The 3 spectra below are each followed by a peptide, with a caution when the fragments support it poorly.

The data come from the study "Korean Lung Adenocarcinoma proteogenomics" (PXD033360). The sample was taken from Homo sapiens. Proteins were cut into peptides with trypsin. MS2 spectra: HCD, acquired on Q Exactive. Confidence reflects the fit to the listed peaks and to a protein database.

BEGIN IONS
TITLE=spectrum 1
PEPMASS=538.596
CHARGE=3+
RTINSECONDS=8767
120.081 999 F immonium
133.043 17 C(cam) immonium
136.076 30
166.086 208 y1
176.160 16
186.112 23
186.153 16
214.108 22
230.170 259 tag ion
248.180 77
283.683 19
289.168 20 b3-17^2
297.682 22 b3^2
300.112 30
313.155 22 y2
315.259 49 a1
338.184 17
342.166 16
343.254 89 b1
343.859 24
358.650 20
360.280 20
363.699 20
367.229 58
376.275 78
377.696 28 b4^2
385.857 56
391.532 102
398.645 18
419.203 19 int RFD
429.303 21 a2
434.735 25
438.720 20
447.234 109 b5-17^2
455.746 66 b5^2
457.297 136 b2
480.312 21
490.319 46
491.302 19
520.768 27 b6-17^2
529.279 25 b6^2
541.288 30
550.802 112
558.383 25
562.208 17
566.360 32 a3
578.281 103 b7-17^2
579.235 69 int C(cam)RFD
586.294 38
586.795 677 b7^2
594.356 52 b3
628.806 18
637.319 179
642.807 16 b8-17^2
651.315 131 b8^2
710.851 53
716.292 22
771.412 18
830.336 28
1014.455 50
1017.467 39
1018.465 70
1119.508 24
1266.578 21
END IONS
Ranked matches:
1. (tmt)-INHC(cam)RFDEFF (prob. 99%)
Mods: a TMT 6/10/11-plex tag on the N-terminus and carbamidomethylation on C4; Matched intensity: 68%; Backbone bonds with an ion: 9 of 9

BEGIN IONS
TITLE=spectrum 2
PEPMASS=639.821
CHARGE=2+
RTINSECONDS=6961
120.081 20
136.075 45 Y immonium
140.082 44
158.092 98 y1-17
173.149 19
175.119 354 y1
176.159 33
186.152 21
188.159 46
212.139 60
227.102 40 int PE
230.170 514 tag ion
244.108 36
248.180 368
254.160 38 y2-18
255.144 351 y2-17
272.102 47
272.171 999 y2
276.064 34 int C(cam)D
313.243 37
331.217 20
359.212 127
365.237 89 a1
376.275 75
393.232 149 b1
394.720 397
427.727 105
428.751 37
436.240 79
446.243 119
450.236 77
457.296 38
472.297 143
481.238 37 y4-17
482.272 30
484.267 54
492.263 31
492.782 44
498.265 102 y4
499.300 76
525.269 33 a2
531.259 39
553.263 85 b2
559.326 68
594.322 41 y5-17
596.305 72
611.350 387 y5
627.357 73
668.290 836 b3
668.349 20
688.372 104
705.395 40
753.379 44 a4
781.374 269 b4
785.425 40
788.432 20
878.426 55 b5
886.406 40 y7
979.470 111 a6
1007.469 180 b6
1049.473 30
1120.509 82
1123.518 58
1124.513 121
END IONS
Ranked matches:
1. (tmt)-YC(cam)DLPEPR (prob. 99%)
Mods: a TMT 6/10/11-plex tag on the N-terminus and carbamidomethylation on C2; Matched intensity: 63%; Backbone bonds with an ion: 7 of 7

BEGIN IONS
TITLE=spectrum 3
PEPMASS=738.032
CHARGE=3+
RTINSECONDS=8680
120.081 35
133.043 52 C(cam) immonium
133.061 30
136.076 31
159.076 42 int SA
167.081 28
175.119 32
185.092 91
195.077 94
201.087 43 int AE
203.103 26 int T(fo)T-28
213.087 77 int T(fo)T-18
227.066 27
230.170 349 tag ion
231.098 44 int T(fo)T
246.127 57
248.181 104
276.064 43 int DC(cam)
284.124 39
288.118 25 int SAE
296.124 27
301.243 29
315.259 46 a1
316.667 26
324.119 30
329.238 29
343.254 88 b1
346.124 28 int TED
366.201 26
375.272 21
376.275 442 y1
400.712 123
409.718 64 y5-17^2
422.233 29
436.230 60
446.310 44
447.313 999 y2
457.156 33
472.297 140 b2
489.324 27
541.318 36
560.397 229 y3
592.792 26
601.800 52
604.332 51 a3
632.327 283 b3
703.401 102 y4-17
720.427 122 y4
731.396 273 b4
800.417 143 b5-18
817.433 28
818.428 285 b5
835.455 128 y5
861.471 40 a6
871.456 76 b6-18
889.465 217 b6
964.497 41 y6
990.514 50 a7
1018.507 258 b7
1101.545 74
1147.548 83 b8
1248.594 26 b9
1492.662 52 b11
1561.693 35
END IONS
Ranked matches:
1. (tmt)-IEC(cam)VSAET(fo)TEDC(cam)IAK(tmt) (prob. 55%)
2. (tmt)-IEC(cam)VSAETT(fo)EDC(cam)IAK(tmt) (prob. 35%)
Localization is not certain.